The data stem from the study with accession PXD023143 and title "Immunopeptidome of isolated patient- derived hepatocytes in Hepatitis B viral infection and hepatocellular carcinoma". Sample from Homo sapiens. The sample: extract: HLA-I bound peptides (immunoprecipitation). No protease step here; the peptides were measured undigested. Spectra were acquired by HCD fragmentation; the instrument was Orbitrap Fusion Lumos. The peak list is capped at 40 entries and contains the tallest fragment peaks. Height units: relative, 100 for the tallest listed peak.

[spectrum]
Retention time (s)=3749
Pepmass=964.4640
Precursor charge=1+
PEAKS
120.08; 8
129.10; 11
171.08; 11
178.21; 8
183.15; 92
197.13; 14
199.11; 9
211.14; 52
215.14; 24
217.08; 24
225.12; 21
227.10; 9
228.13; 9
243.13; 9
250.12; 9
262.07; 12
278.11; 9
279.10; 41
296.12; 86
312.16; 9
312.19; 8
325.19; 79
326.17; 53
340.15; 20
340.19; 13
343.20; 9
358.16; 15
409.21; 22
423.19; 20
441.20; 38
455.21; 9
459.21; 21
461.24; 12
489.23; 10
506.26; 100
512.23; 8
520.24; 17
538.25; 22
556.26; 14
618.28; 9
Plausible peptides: {"ELDTPINY": 0.99}
Theoretical neutral mass: 963.4549 Da; Mass error: +1.9 ppm; Bonds covered: 5 of 7; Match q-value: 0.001; Source protein: Adenomatous polyposis coli protein (APC, P25054); Species: Homo sapiens; Residues the ladder does not order: E1-L2, N7-Y8
Ions assigned: a2 = 215.14, b2 = 243.13, y2-H2O = 278.11, y2 = 296.12, internal TPI = 312.19, internal PIN = 325.19, b3 = 358.16, y3 = 409.21, b4-H2O = 441.20, b4 = 459.21, y4-NH3 = 489.23, y4 = 506.26, b5-H2O = 538.25, b5 = 556.26